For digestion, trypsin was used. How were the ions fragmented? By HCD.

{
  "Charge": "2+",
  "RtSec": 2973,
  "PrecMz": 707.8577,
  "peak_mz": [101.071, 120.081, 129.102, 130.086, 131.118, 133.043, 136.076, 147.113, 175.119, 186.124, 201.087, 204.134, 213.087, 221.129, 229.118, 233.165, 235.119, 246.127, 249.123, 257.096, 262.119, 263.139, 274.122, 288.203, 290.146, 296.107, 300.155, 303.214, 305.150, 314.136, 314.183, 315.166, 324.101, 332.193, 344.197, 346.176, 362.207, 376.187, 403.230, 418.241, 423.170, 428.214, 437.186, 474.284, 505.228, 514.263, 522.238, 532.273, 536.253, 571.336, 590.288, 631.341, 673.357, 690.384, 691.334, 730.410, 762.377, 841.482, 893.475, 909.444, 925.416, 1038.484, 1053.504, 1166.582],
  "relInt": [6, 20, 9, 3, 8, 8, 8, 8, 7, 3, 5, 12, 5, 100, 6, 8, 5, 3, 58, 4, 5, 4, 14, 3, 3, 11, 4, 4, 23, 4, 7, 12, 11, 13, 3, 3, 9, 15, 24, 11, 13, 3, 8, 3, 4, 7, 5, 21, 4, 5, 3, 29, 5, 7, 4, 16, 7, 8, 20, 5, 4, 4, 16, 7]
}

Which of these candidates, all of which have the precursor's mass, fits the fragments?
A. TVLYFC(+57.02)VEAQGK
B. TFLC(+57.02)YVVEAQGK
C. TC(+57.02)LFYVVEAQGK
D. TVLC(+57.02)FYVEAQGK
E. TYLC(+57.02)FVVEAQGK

Candidate B. Matching b and y ions: 6 for A, 13 for B, 9 for C, 6 for D and 7 for E.

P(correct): 99%
Peak labels: 101.071 -> Imm-Q, 120.081 -> Imm-F, 129.102 -> y1-H2O, 130.086 -> y1-NH3, 133.043 -> Imm-C(cam), 136.076 -> Imm-Y, 147.113 -> y1, 186.124 -> y2-H2O, 201.087 -> int EA, 204.134 -> y2, 221.129 -> a2, 229.118 -> int VE, 246.127 -> int LC(+57.02)-CO, 249.123 -> b2, 263.139 -> int YV, 274.122 -> int LC(+57.02), 296.107 -> int C(+57.02)Y-CO, 300.155 -> int VEA, 314.183 -> y3-H2O, 315.166 -> y3-NH3, 324.101 -> int C(+57.02)Y, 332.193 -> y3, 344.197 -> b3-H2O, 362.207 -> b3, 403.230 -> y4, 423.170 -> int C(+57.02)YV, 428.214 -> int VEAQ, 437.186 -> int LC(+57.02)Y, 514.263 -> y5-H2O, 522.238 -> b4, 532.273 -> y5, 536.253 -> int LC(+57.02)YV, 631.341 -> y6, 730.410 -> y7, 893.475 -> y8, 1053.504 -> y9, 1166.582 -> y10